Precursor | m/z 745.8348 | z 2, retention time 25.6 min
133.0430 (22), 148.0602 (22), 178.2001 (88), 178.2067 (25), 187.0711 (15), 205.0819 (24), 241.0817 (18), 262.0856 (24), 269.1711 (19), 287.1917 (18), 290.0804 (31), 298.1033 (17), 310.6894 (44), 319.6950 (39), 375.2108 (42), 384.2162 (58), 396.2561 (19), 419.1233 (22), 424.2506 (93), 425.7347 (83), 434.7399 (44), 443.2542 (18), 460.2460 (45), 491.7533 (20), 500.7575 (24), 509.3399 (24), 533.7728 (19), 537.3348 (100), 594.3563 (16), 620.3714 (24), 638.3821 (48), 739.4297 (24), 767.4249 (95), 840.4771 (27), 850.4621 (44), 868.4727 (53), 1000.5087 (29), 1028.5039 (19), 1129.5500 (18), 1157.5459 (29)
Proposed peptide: [+229.1629]-GHLTETC[+57.0215]EEGE, probability 0.99
PTMs: a TMT 6/10/11-plex tag on the N-terminus and carbamidomethylation on C7
Calculated monoisotopic mass: 1489.6558 Da
Precursor mass error: -0.5 ppm
Explained intensity: 73%
Cleavages seen: 10 of 10
Protein: Testis development-related protein (Tdrp, Q8C5P7)
Neutral mass: 1489.655 Da
Order not fixed by the main ion series: none
Assignments: imm C(cam) at 133.0430, y1 at 148.0602, y2-18 at 187.0711, y2 at 205.0819, internal-TC[+57.0215] at 262.0856, b1 at 287.1917, internal-C[+57.0215]E at 290.0804, b5-18^2+ at 375.2108, b5^2+ at 384.2162, a2 at 396.2561, internal-C[+57.0215]EE at 419.1233, b2 at 424.2506, b6-18^2+ at 425.7347, b6^2+ at 434.7399, a3 at 509.3399, b3 at 537.3348, b4-18 at 620.3714, b4 at 638.3821, a5 at 739.4297, b5 at 767.4249, a6 at 840.4771, b6-18 at 850.4621, b6 at 868.4727, a7 at 1000.5087, b7 at 1028.5039, a8 at 1129.5500, b8 at 1157.5459

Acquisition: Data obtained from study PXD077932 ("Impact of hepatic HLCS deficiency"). Sample source (organism): Mus musculus. Experimental condition: run type: fraction series; material: liver; genotype: Hlcs floxed; time: 24 h fasted; tmt mix: eGFP-injected control and iCre-injected Hlcs liver knockout; fraction: 13. Proteolysis: trypsin. Acquired on Orbitrap Fusion Lumos with HCD.